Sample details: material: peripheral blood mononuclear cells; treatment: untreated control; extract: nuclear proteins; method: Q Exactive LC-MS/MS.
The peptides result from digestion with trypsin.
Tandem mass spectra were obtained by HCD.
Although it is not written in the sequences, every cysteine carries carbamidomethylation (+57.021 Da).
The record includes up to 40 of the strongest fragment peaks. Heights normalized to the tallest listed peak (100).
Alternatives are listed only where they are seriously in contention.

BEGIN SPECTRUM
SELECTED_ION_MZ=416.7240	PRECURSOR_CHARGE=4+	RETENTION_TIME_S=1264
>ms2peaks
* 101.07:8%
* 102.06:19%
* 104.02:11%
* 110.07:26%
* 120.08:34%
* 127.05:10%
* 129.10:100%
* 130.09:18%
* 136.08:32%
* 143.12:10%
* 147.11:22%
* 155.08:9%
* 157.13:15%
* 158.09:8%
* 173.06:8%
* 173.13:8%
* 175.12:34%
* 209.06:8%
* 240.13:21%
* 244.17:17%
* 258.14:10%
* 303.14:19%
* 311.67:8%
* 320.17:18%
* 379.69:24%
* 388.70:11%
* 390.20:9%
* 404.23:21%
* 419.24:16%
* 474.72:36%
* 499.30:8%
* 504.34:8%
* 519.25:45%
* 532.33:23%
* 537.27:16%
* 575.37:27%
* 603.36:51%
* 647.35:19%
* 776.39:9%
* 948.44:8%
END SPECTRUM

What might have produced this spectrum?
YRVLAIGDEKDQTR
Certainty: 99%

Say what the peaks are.
603.36 b5, 519.25 y4, 474.72 y8 2+, 175.12 y1, 136.08 imm. Y, 575.37 a5, 379.69 y6-H2O 2+, 532.33 b4, 404.23 y3, 240.13 internal EK-H2O, 102.06 imm. E, 647.35 y5, 303.14 b2-NH3, 320.17 b2, 419.24 b3, 388.70 y6 2+, 258.14 internal EK, 776.39 y6, 101.07 imm. Q, 948.44 y8, 158.09 y1-NH3, 173.06 internal GD

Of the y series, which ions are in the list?
y1, y3, y4, y5, y6 and y8.

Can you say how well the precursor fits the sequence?
The error is -1.2 ppm relative to the theoretical m/z of 416.7245.